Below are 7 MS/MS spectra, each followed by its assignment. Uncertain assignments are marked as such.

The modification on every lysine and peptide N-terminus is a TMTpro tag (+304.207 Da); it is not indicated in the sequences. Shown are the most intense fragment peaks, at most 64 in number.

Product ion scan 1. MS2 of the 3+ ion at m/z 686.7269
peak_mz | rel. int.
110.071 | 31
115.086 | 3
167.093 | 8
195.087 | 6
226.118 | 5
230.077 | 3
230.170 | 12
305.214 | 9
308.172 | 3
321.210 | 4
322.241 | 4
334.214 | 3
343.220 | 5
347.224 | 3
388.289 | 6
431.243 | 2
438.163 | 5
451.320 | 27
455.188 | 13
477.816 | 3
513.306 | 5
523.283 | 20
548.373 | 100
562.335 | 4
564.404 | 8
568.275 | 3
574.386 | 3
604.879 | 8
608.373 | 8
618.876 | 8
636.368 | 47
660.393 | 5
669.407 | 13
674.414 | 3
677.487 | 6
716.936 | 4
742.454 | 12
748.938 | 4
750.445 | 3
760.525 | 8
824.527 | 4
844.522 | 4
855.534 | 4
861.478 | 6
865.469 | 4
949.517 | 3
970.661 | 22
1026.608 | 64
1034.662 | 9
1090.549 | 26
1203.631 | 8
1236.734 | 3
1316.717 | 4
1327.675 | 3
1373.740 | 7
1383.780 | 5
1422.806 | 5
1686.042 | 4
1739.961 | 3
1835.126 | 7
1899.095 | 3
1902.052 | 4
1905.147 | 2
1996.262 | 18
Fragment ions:
451.320: y1
548.373: y2
343.220: y3++
742.454: y4
855.534: y5
1422.806: y10
523.283: b1
636.368: b2
861.478: b4
1090.549: b6
1203.631: b7
1316.717: b8
1373.740: b9
608.373: a2
167.093: internal GH-CO
195.087: internal GH
226.118: internal PQ
230.077: internal ND
308.172: internal LGH
455.188: internal PQND
568.275: internal PQNDL
110.071: H immonium
305.214: tag ion
Candidate sequences: {"W[Dioxidation]LPQNDLLGHPK": "strong, 85%", "another sequence or form": "very weak, 15%"}
Cleavages seen: 9 of 11; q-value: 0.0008; Order not shown by the fragments: P3-Q4, N5-D6

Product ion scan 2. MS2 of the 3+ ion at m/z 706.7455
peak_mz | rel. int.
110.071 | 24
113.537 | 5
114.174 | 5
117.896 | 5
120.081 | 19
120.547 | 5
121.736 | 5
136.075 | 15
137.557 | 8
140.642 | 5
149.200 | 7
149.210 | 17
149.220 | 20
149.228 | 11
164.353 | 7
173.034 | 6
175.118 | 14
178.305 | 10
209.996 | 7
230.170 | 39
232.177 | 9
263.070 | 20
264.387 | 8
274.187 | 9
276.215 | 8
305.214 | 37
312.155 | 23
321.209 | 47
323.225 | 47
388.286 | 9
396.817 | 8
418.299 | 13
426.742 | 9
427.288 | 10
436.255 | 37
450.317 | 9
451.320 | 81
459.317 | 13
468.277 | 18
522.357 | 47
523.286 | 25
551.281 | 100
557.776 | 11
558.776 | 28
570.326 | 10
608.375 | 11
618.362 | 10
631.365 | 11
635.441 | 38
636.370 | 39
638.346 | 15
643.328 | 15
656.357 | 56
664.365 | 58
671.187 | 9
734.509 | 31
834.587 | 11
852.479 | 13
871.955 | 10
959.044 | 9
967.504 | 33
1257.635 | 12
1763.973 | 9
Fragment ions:
451.320: y1
522.357: y2
635.441: y3
734.509: y4
468.277: b1
656.357: b3
852.479: b5
967.504: b6
638.346: b3-H2O
312.155: internal PVD
136.075: Y immonium
305.214: tag ion
Candidate sequences: {"YTSPVDM[Oxidation]LGVVLAK selected as M+1": "very strong, 99%"}
Cleavages seen: 8 of 13; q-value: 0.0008; Protein's organism: Mus musculus; Order not shown by the fragments: T2-S3, P4-V5, M7-V10

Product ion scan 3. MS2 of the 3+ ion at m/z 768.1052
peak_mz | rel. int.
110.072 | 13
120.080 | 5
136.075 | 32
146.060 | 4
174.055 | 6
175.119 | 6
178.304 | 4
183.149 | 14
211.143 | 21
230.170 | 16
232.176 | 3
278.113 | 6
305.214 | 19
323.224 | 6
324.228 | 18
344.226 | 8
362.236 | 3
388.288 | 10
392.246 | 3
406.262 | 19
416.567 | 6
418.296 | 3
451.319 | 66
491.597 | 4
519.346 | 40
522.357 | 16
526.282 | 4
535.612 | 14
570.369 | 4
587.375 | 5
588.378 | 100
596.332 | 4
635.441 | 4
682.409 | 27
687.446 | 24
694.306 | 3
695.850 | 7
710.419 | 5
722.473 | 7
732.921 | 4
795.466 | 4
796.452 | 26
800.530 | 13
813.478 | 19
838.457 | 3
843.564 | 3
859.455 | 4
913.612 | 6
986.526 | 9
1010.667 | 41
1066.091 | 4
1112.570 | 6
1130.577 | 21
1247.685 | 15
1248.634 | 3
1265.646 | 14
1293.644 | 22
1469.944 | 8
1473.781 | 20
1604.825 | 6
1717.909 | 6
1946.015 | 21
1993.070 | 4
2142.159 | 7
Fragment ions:
451.319: y1
588.378: y2
687.446: y3
344.226: y3++
800.530: y4
913.612: y5
1010.667: y6
406.262: b1
519.346: b2
682.409: b3
570.369: y2-H2O
183.149: internal PL-CO
211.143: internal PL
324.228: internal PLL
110.072: H immonium
136.075: Y immonium
305.214: tag ion
Candidate sequences: {"TIYN[Deamidated]WSGYPLLVHK selected as M+2": "weak, 45%", "TIYNWSGYPLLVHK selected as M+3": "weak, 45%"}
The extra dalton could be deamidation or an isotope peak.
Protein's organism: Mus musculus

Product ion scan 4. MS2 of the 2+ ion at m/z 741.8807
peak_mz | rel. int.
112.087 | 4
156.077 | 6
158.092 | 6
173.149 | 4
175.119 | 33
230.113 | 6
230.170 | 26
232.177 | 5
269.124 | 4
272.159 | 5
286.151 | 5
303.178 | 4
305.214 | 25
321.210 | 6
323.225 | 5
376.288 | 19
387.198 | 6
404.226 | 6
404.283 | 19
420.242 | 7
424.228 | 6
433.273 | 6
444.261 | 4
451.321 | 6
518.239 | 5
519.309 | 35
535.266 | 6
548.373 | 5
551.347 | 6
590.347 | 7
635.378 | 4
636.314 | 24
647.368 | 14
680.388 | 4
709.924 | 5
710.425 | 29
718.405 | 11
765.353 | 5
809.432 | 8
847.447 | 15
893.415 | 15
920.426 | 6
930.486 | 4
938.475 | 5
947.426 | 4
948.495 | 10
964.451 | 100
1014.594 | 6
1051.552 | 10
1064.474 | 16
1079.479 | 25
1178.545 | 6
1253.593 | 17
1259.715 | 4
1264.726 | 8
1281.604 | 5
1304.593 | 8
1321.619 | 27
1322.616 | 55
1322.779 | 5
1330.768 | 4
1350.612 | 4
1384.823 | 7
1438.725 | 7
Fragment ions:
175.119: y1
303.178: y2
404.226: y3
535.266: y4
636.314: y5
765.353: y6
893.415: y8
964.451: y9
1079.479: y10
404.283: b1
519.309: b2
590.347: b3
647.368: b4
718.405: b5
847.447: b6
948.495: b7
158.092: y1-NH3
286.151: y2-NH3
387.198: y3-NH3
518.239: y4-NH3
947.426: y9-NH3
930.486: b7-H2O
376.288: a1
230.113: internal TQ
112.087: R-NH3 immonium
305.214: tag ion
Candidate sequences: {"VDAGAETMTQR": "very strong, 99%"}
Cleavages seen: 10 of 10; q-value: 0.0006; Protein's organism: Mus musculus; Order not shown by the fragments: none

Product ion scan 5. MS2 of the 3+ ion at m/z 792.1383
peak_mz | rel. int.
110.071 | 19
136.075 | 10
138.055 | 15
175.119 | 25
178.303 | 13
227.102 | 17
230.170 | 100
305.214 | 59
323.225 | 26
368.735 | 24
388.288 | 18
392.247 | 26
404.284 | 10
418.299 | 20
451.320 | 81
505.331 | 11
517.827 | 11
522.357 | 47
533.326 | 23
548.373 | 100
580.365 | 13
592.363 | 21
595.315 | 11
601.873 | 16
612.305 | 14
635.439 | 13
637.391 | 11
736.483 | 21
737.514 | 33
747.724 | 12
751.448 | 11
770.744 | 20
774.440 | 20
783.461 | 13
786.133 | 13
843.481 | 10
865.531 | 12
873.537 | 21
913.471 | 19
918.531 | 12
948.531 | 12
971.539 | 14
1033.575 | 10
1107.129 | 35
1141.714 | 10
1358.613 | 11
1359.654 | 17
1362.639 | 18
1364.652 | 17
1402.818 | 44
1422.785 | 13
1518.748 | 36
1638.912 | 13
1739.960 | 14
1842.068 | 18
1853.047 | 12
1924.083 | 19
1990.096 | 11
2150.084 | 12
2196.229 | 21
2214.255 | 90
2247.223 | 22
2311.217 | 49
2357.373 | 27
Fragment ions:
451.320: y1
522.357: y2
635.439: y3
736.483: y4
865.531: y5
392.247: b1
505.331: b2
592.363: b3
948.531: b6
1638.912: b9
1739.960: b10
1853.047: b11
1924.083: b12
786.133: prec-H2O+++
305.214: tag ion
Candidate sequences: {"SISVQQ[Deamidated]EKETIAK": "weak, 60%", "SISVQ[Deamidated]QEKETIAK": "weak, 40%"}
Localization is not certain.
Protein's organism: Mus musculus

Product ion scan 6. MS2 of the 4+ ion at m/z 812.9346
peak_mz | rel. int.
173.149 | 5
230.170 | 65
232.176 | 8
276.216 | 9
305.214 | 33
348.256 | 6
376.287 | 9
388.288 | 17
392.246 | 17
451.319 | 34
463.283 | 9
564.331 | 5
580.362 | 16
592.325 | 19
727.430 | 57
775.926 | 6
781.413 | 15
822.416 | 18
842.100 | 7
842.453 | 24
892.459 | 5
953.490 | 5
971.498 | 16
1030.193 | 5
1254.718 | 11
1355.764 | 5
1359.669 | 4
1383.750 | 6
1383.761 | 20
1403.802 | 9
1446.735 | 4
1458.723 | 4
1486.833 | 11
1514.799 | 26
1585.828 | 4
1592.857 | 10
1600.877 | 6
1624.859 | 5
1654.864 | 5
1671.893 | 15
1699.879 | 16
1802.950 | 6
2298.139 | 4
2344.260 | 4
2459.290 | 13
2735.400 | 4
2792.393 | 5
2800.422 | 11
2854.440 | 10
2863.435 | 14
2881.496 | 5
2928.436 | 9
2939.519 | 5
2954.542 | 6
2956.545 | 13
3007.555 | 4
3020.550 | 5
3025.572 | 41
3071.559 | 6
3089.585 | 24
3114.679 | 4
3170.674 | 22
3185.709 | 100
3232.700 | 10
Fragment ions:
451.319: y1
580.362: y2
727.430: y3
392.246: b1
463.283: b2
592.325: b3
822.416: b5
1254.718: b6
1383.761: b7
1514.799: b8
1585.828: b9
564.331: a3
1355.764: a7
1624.859: prec++
305.214: tag ion
Candidate sequences: {"SAETEKEMAN[Deamidated]MKEEFEK": "moderate, 80%", "SAETEKEMANMKEEFEK selected as M+1": "very weak, 10%"}
The extra dalton could be deamidation or an isotope peak.
Protein's organism: Mus musculus

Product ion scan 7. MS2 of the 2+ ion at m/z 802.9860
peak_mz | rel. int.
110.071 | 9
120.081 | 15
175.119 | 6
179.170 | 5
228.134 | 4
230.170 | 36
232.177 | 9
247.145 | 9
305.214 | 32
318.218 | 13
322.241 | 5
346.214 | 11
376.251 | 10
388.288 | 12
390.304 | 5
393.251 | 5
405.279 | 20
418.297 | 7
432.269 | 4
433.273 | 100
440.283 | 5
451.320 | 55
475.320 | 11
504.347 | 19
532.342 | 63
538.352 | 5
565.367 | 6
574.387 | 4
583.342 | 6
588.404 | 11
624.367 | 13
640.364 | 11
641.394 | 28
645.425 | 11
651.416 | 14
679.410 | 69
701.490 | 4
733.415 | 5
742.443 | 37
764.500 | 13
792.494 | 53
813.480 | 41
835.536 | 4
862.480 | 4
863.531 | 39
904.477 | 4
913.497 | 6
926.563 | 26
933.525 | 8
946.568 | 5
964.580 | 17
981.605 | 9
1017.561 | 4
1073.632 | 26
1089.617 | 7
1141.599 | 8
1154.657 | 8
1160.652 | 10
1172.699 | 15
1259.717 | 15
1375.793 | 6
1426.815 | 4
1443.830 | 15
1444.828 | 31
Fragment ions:
451.320: y1
641.394: y2
742.443: y3
813.480: y4
926.563: y5
1073.632: y6
1172.699: y7
433.273: b1
532.342: b2
679.410: b3
792.494: b4
863.531: b5
964.580: b6
1154.657: b7
624.367: y2-NH3
946.568: b6-H2O
405.279: a1
504.347: a2
651.416: a3
764.500: a4
835.536: a5
247.145: internal VF
120.081: F immonium
305.214: tag ion
Candidate sequences: {"QVFLATW[Trp->Kynurenin]K": "strong, 90%"}
Cleavages seen: 7 of 7; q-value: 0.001; Protein's organism: Mus musculus; Order not shown by the fragments: none

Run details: Sample origin: Mus musculus. The peptides come from proteins digested with trypsin. The mass spectrometer used for acquisition was Orbitrap Fusion Lumos.